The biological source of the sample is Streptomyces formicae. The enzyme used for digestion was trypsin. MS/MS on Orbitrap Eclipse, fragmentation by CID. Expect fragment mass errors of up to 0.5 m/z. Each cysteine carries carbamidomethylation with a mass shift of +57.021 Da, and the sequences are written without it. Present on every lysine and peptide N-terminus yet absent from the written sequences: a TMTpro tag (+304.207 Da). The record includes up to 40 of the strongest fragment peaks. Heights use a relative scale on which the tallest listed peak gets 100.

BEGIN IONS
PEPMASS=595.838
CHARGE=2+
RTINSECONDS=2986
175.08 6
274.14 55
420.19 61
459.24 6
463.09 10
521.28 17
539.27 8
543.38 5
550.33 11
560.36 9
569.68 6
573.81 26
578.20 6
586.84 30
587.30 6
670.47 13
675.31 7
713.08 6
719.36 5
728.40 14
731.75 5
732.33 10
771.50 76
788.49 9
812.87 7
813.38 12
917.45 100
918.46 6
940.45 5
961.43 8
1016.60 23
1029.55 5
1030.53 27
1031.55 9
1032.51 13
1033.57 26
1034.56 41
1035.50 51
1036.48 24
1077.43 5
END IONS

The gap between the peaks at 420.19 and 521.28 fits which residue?
The observed gap, 101.09, agrees with the residue mass of threonine (T), 101.05.

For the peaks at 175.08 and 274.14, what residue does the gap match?
Measured gap 99.06 versus residue mass 99.07: a match to valine (V).

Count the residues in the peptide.
The peptide is 8 residues long.

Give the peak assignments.
m/z 175.08: y1
m/z 274.14: y2
m/z 420.19: b1
m/z 521.28: b2
m/z 586.84: p-H2O++
m/z 670.47: y6
m/z 675.31: b4
m/z 771.50: y7
m/z 788.49: b5
m/z 917.45: b6
m/z 918.46: b6 13C
m/z 1016.60: b7

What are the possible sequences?
DTPGLEVR
Certainty: confident

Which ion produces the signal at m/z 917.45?
mz=917.45; ion=b6; description=the first 6 residues (DTPGLE), charge 1+

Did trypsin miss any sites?
No, none.

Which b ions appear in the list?
b1, b2, b4, b5, b6 and b7.